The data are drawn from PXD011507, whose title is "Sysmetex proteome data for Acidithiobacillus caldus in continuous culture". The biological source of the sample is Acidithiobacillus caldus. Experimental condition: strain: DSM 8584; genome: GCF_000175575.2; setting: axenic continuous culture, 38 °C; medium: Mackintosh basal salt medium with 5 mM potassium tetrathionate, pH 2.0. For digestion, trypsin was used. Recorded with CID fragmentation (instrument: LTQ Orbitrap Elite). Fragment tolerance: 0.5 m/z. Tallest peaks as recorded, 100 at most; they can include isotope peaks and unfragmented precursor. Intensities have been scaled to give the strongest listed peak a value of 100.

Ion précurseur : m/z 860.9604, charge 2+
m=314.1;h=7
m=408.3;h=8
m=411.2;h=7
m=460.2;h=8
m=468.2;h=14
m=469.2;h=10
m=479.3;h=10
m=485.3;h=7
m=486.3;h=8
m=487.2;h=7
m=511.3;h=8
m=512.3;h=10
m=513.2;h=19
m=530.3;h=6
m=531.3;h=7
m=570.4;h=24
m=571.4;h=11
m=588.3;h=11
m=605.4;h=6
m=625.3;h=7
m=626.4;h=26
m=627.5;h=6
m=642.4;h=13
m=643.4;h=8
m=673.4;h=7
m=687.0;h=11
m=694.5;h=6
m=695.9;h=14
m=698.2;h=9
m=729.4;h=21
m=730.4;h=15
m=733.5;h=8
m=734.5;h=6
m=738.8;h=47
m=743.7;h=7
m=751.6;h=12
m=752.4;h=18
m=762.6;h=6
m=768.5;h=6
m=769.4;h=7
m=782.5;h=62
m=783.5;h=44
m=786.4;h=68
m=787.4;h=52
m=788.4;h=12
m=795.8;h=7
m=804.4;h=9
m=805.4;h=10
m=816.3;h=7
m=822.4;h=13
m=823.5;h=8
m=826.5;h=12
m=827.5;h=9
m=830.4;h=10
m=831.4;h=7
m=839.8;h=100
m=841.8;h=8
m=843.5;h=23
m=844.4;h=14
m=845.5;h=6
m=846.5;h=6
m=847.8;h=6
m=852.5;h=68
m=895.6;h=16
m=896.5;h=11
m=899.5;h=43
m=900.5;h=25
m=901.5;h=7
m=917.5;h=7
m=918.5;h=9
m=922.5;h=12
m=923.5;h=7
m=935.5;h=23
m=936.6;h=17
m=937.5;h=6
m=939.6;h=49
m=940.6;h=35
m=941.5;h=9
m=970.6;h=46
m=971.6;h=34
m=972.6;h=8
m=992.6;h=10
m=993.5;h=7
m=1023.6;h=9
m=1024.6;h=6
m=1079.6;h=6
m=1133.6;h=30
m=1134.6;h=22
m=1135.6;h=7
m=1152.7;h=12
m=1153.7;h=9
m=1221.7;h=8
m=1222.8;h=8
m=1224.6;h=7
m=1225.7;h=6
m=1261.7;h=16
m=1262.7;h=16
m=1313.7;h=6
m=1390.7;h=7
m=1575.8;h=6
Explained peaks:
- 570.4: y5+
- 782.5: y7+
- 895.6: y8+
- 1023.6: y9+
- 512.3: y9++
- 1152.7: y10+
- 738.8: y13++
- 698.2: b6+
- 826.5: b7+
- 939.6: b8+
- 922.5: b8-NH3+
- 1133.6: b10-H2O+
- 571.4: y5+ M+1
- 896.5: y8+ M+1
- 923.5: b8-NH3+ M+1
- 940.6: b8+ M+1
- 1024.6: y9+ M+1
- 1153.7: y10+ M+1
ID: MNPLLEQIPDPQGLR (almost certain, 99%)
Modified residues: none | Chemical formula: C75H125N21O23S | Calculated monoisotopic mass: 1719.8978 Da | Explained intensity: 24% | Bonds covered: 6 of 14 | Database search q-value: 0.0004 | Precursor neutral mass: 1719.906 Da